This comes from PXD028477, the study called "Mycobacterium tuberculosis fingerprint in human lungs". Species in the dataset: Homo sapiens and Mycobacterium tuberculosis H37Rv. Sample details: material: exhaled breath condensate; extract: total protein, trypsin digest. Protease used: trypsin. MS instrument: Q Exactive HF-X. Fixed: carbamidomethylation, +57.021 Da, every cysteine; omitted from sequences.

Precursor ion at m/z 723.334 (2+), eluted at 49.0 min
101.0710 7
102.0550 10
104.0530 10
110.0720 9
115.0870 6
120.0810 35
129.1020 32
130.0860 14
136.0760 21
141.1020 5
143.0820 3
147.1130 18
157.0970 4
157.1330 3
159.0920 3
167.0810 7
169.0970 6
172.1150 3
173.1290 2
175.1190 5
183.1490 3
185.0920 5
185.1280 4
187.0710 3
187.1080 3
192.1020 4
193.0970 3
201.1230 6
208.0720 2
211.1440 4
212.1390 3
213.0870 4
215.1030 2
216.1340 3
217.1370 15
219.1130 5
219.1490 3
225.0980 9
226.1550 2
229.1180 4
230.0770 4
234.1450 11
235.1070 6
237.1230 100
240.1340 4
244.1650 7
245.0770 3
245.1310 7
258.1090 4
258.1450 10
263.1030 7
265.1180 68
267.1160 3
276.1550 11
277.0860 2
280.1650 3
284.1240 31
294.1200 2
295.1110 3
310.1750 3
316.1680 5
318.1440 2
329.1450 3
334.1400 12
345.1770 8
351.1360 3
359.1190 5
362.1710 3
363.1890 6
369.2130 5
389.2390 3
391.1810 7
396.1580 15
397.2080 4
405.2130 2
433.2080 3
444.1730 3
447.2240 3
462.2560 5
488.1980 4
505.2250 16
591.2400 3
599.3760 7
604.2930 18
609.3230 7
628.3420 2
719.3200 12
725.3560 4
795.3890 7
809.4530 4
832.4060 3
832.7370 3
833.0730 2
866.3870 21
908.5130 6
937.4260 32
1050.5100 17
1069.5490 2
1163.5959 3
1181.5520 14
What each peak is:
ion	m/z
imm E	102.0550
imm M	104.0530
imm F	120.0810
y1-H2O	129.1020
y1-NH3	130.0860
imm Y	136.0760
y1	147.1130
int LA-CO	157.1330
int LA	185.1280
int DV-CO	187.1080
int DV	215.1030
int ML-CO	217.1370
int AF	219.1130
int ND	230.0770
int FD-CO	235.1070
a2	237.1230
int DE	245.0770
int ML	245.1310
y2-H2O	258.1450
int FD	263.1030
b2	265.1180
int YM-CO	267.1160
y2	276.1550
int YM	295.1110
int MLA	316.1680
int DVN	329.1450
int AFD	334.1400
int NDE	359.1190
int FDV	362.1710
y3	391.1810
b3	396.1580
int AFDV	433.2080
int DVND	444.1730
int LAFD	447.2240
y4-NH3	488.1980
y4	505.2250
y5	604.2930
y6	719.3200
y7	866.3870
y8	937.4260
y9	1050.5100
y10	1181.5520
Proposed peptide: TYMLAFDVNDEK, 99%
Share of listed intensity explained: 68%; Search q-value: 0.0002; Source protein: Alpha-1-acid glycoprotein 1 (ORM1, P02763); Taxon: Homo sapiens; Neutral mass: 1444.653 Da